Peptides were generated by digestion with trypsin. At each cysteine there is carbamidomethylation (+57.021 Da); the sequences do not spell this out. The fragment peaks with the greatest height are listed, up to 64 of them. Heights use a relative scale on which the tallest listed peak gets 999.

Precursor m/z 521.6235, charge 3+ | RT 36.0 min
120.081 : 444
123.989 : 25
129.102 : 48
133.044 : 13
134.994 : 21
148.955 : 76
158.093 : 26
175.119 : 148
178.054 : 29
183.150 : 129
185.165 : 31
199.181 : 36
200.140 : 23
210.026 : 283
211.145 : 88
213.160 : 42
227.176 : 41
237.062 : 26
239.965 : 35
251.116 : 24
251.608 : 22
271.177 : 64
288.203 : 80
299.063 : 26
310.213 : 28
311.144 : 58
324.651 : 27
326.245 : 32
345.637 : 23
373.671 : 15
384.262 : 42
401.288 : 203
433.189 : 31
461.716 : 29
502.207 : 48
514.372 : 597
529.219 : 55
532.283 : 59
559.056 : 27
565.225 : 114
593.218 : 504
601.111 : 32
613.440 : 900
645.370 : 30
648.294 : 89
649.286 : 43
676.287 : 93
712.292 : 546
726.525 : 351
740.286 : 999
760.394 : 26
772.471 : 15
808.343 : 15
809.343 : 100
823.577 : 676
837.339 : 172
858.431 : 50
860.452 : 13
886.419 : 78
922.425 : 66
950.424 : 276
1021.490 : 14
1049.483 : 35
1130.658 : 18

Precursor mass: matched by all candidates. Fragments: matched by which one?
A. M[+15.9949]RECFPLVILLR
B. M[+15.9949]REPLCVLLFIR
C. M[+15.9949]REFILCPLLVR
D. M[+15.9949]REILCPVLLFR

Answer A: M[+15.9949]RECFPLVILLR. Tally of matched b and y ions: 13 for A, 4 for B, 3 for C and 3 for D.

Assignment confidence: confident
Annotation: 120.081 imm(F) | 133.044 imm(C(cam)) | 158.093 y1-17 | 175.119 y1 | 183.150 int PL-28 | 185.165 int LV-28 | 199.181 int IL-28 | 211.145 int PL | 213.160 int LV | 227.176 int IL | 271.177 y2-17 | 288.203 y2 | 310.213 int PLV | 326.245 int LVI | 384.262 y3-17 | 401.288 y3 | 433.189 b3 | 514.372 y4 | 529.219 b4-64 | 565.225 a4 | 593.218 b4 | 613.440 y5 | 676.287 b5-64 | 712.292 a5 | 726.525 y6 | 740.286 b5 | 809.343 a6 | 823.577 y7 | 837.339 b6 | 886.419 b7-64 | 922.425 a7 | 950.424 b7 | 1021.490 a8 | 1049.483 b8